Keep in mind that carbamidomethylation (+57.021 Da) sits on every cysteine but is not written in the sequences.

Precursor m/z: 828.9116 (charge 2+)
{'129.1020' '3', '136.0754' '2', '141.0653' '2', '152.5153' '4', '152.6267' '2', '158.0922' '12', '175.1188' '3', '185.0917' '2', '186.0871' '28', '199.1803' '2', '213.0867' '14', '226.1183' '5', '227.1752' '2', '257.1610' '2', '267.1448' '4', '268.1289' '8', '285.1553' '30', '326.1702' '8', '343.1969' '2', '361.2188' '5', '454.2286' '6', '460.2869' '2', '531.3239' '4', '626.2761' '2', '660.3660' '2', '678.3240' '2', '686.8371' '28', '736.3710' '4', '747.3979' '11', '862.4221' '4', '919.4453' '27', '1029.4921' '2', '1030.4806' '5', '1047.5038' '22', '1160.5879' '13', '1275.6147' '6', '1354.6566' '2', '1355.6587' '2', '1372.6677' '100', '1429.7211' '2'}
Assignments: a2 (158.0922), y1 (175.1188), internal PD-CO (185.0917), b2 (186.0871), internal PD (213.0867), a3 (257.1610), b3-H2O (267.1448), b3-NH3 (268.1289), b3 (285.1553), internal PDI (326.1702), y3 (361.2188), internal PDIQ (454.2286), y4 (460.2869), y5 (531.3239), internal PDIQGD (626.2761), y6 (660.3660), y13-NH3^2 (678.3240), y13^2 (686.8371), y14^2 (736.3710), y7 (747.3979), y8 (862.4221), y9 (919.4453), y10-H2O (1029.4921), y10-NH3 (1030.4806), y10 (1047.5038), y11 (1160.5879), y12 (1275.6147), y13-H2O (1354.6566), y13-H2O isotope (1355.6587), y13 (1372.6677)
Peptide: NAVPDIQGDSEAVSVR
Confidence: very strong, 99%
Modified residues: none
Formula: C68H113N21O27
Theoretical neutral mass: 1655.8115 Da
Precursor error: -1.7 ppm
Matched intensity: 94%
Backbone bonds with an ion: 13 of 15
Source protein: cAMP-dependent protein kinase inhibitor gamma (PKIG, Q9Y2B9)
Position in protein: 21-36
Observed mass: 1655.809 Da

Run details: Sample species: Homo sapiens. Conditions of this sample: material: right atrium biopsy; clinical group: mitral valve regurgitation; fraction: 5. Proteolysis was carried out with trypsin. MS instrument: Q Exactive | fragmentation: HCD.